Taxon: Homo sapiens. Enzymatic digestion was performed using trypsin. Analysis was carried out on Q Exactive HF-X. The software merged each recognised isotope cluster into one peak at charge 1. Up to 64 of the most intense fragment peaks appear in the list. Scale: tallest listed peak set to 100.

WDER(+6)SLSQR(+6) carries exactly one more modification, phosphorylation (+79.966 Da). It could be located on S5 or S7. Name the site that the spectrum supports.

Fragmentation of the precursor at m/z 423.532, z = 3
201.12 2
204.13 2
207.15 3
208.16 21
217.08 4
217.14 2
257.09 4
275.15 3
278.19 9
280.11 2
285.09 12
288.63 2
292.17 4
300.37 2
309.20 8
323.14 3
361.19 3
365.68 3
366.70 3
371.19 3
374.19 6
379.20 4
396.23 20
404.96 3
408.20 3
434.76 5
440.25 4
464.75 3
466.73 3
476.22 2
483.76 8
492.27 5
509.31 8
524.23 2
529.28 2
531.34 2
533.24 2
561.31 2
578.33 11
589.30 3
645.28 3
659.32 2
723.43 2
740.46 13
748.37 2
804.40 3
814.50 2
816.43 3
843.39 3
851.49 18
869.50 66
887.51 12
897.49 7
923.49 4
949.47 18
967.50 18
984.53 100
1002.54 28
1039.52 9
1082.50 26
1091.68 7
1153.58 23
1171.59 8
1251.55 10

Evidence: y3 at 396.23 and y4 at 509.31. Fits S5. Does not fit S7. The modification sits at S5, so the peptide is WDER(+6)S(ph)LSQR(+6).

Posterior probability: 99%
Peak identities:
m/z 309.20: y2
m/z 396.23: y3
m/z 509.31: y4
m/z 1082.50: y8
m/z 292.17: y2-17
m/z 379.20: y3-17
m/z 578.33: y5-98
m/z 740.46: y6-98
m/z 869.50: y7-98
m/z 949.47: y7-18
m/z 984.53: y8-98
m/z 533.24: y8-17(2+)
m/z 288.63: b4-17(2+)
m/z 201.12: int. LS